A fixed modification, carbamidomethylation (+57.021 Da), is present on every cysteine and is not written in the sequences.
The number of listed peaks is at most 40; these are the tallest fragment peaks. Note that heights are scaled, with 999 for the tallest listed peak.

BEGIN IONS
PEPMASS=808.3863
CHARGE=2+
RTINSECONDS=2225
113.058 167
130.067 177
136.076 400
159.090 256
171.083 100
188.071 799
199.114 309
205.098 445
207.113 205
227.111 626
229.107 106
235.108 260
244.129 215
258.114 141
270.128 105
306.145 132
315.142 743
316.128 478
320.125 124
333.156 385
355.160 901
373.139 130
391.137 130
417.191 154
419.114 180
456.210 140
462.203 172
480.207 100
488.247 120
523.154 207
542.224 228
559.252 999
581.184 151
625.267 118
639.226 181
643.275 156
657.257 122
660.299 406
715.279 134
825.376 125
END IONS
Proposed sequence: YAASSYLSLTPEQW, probability 99%
Modified residues: none
Molecular formula: C75H106N16O24
Precursor error: +0.9 ppm
Matched intensity: 54%
Bonds covered: 9 of 13
Precursor neutral mass: 1614.758 Da
Termini: one end was not made by the enzyme
Residues the ladder does not order: Y1-A2, L7-L9
Peak labels: 136.076 -> imm. Y | 159.090 -> imm. W | 205.098 -> y1 | 207.113 -> a2 | 235.108 -> b2 | 306.145 -> b3 | 316.128 -> y2-NH3 | 333.156 -> y2 | 355.160 -> internal-PEQ | 456.210 -> internal-TPEQ | 462.203 -> y3 | 480.207 -> b5 | 542.224 -> y4-NH3 | 559.252 -> y4 | 625.267 -> b6-H2O | 643.275 -> b6 | 660.299 -> y5 | 825.376 -> b8-H2O

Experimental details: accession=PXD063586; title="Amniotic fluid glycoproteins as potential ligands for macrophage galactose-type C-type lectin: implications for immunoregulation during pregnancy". Source species: Homo sapiens. Sample details: material: amniotic fluid. Proteins were proteolysed with trypsin. Spectra were acquired on Orbitrap Exploris 480.